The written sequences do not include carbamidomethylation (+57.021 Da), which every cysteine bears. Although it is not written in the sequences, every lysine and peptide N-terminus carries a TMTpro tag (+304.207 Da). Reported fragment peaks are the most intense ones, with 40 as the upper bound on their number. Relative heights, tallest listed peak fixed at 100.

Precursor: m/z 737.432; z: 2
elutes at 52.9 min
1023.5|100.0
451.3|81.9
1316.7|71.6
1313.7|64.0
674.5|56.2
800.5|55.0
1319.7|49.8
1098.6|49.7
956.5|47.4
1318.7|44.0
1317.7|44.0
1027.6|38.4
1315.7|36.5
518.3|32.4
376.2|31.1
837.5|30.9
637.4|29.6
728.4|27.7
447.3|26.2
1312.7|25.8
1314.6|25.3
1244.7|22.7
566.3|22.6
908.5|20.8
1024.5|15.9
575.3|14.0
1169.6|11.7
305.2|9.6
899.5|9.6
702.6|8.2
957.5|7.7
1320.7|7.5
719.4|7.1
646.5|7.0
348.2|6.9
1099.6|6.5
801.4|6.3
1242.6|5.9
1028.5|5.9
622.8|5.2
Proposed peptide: AAAGVYADK
Confidence: 0.99
PTMs: only the fixed ones
Elemental formula: C54[13C]14H110N12[15N]4O19
Share of listed intensity explained: 62%
Bond coverage: 8 of 8
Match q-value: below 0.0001
Protein: Molybdenum cofactor biosynthesis protein MoaB (KY5_3380c, A0A291QA10)
Species: Streptomyces formicae
Precursor neutral mass: 1472.849 Da
Matched peaks: 451.3 y1, 566.3 y2, 637.4 y3, 800.5 y4, 899.5 y5, 956.5 y6, 1027.6 y7, 1098.6 y8, 376.2 b1, 447.3 b2, 518.3 b3, 575.3 b4, 674.5 b5, 837.5 b6, 908.5 b7, 1023.5 b8, 348.2 a1, 646.5 a5, 728.4 precursor-H2O++, 801.4 y4 13C, 957.5 y6 13C, 1024.5 b8 13C, 1028.5 y7 13C, 1099.6 y8 13C

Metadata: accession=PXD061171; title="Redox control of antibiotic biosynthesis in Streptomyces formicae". The analysed material came from Streptomyces formicae. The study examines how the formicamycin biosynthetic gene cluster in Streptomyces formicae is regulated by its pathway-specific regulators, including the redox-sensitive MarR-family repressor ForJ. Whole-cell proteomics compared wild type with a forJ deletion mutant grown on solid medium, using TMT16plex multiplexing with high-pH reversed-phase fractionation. Digestion was done with trypsin. Data were collected with CID fragmentation on Orbitrap Eclipse. Fragment masses are of low resolution, good to about 0.5 m/z.